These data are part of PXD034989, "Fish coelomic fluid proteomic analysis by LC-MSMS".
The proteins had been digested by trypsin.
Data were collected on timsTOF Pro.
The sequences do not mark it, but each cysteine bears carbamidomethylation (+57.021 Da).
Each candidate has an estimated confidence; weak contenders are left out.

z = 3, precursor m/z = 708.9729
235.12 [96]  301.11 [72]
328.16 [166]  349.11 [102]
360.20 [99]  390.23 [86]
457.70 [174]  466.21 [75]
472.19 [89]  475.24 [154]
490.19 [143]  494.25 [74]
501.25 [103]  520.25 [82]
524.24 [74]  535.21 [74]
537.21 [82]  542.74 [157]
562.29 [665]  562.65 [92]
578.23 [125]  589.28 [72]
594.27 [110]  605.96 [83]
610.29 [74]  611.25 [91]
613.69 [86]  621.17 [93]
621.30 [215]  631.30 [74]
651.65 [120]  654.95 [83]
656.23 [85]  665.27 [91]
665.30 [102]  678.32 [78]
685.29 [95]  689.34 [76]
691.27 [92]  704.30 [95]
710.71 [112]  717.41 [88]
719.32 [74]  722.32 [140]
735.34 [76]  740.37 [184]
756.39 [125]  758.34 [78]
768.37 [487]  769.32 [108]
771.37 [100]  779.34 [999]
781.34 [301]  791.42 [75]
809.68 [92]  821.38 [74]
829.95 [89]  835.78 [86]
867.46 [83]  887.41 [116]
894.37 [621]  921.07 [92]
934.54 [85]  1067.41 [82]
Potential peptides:
1) FPFTFQGENYDGCTTQGR - highly likely, 90%
Chemical formula: C93H129N25O31S; Precursor error: -1.8 ppm; Share of listed intensity explained: 42%; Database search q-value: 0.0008; Order not shown by the fragments: F1-Q6, G7-Y10, Q16-R18
Annotation: y3 = 360.20, y5 = 562.29, y6 = 722.32, y7 = 779.34, y8 = 894.37, b6 = 768.37, b4-H2O = 475.24, a6 = 740.37, internal GEN = 301.11, internal FTFQ = 524.24, internal PFTFQ = 621.30, internal PFTFQG = 678.32